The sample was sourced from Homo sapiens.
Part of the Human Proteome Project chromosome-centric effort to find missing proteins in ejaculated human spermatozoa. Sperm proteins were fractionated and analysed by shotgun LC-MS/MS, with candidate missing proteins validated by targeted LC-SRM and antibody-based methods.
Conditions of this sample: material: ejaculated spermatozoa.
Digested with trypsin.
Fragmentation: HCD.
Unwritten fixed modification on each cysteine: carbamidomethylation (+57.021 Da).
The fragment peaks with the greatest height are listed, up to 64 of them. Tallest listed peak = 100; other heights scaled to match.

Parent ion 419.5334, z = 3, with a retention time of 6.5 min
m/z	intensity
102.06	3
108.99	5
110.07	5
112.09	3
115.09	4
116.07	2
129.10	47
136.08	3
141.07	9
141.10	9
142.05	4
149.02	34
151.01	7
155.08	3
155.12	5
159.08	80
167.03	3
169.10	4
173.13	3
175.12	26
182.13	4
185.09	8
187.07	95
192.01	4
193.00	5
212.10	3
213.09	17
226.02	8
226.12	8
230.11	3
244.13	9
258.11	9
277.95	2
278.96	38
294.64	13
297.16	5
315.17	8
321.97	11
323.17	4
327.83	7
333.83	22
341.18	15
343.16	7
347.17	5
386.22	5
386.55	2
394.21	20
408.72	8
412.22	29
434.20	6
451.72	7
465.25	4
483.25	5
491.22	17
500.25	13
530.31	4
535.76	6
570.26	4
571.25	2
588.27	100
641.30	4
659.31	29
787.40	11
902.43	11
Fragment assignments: 112.09 imm. R-NH3, 141.10 internal AP-CO, 155.08 internal PG, 159.08 a2, 169.10 internal AP, 175.12 y1, 185.09 internal PD-CO, 187.07 b2, 213.09 internal PD, 226.12 internal APG, 230.11 a3, 244.13 internal DK, 258.11 b3, 294.64 y6^2, 315.17 internal DKA, 333.83 y10^3, 341.18 internal PDK, 347.17 y3, 394.21 y8^2, 412.22 internal APDK, 434.20 y4, 451.72 y9^2, 491.22 y5, 500.25 y10^2, 535.76 y11^2, 570.26 y6-H2O, 571.25 y6-NH3, 588.27 y6, 641.30 y7-H2O, 659.31 y7, 787.40 y8, 902.43 y9
Top candidate: N(deam)AAPDKAPGSGDR
Estimated confidence: 0.99
Modifications: deamidation on N1
Monoisotopic mass: 1255.5793 Da
Error: -0.7 ppm
Backbone bonds with an ion: 10 of 12
From protein: A-kinase anchor protein 3 (AKAP3, O75969)
Protein's organism: Homo sapiens
Residues whose order the peaks leave open: N1-A2, G11-D12